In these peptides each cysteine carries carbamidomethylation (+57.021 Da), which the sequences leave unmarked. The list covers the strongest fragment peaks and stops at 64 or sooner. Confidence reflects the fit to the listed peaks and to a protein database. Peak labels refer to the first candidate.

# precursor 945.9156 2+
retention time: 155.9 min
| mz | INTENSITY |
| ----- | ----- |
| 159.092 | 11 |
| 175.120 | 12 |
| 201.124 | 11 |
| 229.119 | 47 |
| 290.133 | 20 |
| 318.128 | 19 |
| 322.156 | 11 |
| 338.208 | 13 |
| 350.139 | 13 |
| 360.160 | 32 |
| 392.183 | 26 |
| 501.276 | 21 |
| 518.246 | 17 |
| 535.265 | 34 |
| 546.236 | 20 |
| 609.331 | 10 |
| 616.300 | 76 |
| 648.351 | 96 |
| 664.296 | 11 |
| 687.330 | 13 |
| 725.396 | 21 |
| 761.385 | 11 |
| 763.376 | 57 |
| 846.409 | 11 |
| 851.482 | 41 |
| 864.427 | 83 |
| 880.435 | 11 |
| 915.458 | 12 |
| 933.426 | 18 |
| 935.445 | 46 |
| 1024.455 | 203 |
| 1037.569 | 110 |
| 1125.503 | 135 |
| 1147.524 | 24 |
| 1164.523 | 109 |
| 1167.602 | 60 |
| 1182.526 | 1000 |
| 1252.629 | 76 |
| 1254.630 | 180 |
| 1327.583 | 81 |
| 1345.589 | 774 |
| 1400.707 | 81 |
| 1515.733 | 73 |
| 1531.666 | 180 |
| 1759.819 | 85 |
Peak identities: 175.12 = y1 +R, 535.27 = y4 +SCI, 648.35 = y5 +L, 763.38 = y6 +D, 864.43 = y7 +T, 1024.46 = y8 +C, 1125.50 = y9 +T, 1182.53 = y10 +G, 1345.59 = y11 +Y, 1531.67 = y12 +W, 229.12 = b2 +VE, 360.16 = b3 +M, 546.24 = b4 +W, 518.25 = y4-NH3, 846.41 = y7-H2O, 1164.52 = y10-H2O, 1327.58 = y11-H2O, 664.30 = y11-H2O++, 201.12 = a2, 290.13 = int MW-CO, 318.13 = int MW, 159.09 = immonium W
Candidates, best first:
1) VEMWYGTCTDLSCIR | 0.99
Formula: C80H123N21O26S3; Mass error: +3.0 ppm; Backbone bonds with an ion: 11 of 14; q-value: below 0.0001; From protein: 60S ribosomal protein L9, putative (BN1205_032480, B9PT01); Position in protein: 56-70; Taxon: Toxoplasma gondii; Observed mass: 1889.817 Da

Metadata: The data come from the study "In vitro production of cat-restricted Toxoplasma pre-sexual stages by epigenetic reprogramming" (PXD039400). Species listed for the study: Homo sapiens and Toxoplasma gondii RH. Sample conditions: strain: RH AP2XII-1 mAID / AP2XI-2 mAID; material: infected human foreskin fibroblast cells; genotype: AP2XII-1 and AP2XI-2 conditional double knockdown (auxin-inducible degron); treatment: indole-3-acetic acid (AP2 depletion); time: 48 h; medium: DMEM with 10% fetal bovine serum. The digestion used trypsin. Acquisition instrument: Q Exactive HF.